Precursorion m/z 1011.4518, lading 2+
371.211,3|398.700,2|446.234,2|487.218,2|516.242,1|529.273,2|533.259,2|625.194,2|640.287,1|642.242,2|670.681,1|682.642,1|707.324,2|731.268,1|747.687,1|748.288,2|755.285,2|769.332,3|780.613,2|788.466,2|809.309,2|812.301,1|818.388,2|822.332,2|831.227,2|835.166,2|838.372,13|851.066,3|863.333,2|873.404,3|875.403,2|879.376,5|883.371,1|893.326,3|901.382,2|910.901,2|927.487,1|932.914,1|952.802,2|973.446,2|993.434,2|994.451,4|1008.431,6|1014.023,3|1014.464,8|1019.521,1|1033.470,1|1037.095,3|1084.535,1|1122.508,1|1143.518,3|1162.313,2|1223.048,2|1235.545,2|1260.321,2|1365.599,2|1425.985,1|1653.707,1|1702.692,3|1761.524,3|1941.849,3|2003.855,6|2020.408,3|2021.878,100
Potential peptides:
1. IQEDATENIEGDSSSPSSR [high, 90%]
Mods: none
Molecular formula: C79H128N24O38
Calculated mass: 2020.8821 Da
Precursor error: +3.4 ppm
Bond coverage: 7 of 18
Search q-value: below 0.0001
Source protein: V-type proton ATPase 116 kDa subunit a 4 (ATP6V0A4, Q9HBG4)
Residues: 676-694
Precursor neutral mass: 2020.889 Da
Order taken from the database: I1-E7, G11-D12, P16-R19
Annotated peaks: 2021.878 precursor+ | 1014.464 b9+ | 1008.431 y10+ | 879.376 y9+ | 769.332 b7-H2O+ | 1143.518 b10+ | 707.324 y7+ | 446.234 y4+ | 901.382 b8+ | 533.259 y5+ | 1235.545 y12+ | 883.371 b8-H2O+ | 640.287 b6-H2O+ | 516.242 y5-NH3+

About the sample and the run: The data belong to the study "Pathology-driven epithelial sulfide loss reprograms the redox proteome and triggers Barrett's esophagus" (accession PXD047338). Taxonomy: Homo sapiens. Sample conditions: material: esophageal biopsy. Enzymatic digestion was performed using trypsin. Which instrument? timsTOF Pro 2.